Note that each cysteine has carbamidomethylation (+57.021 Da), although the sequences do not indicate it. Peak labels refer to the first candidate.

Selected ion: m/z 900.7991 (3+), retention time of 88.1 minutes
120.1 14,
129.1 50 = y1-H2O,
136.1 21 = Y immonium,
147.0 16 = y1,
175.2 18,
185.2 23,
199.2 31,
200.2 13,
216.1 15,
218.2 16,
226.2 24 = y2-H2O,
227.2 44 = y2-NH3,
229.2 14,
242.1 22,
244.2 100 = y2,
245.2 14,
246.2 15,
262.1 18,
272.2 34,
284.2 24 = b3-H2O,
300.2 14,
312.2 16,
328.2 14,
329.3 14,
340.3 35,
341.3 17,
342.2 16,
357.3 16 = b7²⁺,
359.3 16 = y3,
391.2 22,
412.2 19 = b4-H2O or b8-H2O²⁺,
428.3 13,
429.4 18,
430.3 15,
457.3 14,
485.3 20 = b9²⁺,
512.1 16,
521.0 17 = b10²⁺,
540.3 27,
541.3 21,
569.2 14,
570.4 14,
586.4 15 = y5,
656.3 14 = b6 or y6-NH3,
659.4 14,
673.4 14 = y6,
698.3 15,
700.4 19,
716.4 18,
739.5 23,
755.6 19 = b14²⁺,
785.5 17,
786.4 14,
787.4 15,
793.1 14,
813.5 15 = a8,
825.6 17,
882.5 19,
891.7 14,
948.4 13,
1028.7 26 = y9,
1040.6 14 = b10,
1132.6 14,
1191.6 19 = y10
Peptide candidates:
1) STLKPEGQQALDQLYNQLSNLDPK (high, 99%)
Mods: none
Monoisotopic mass: 2699.3766 Da

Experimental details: The sample: organism: Salmonella enterica serovar Typhimurium; material: cells; medium: M9CA medium with glucose. The peptides result from digestion with trypsin. Measurements were performed with Orbitrap Fusion Lumos as the instrument. Fragment masses are of low resolution, good to about 0.5 m/z.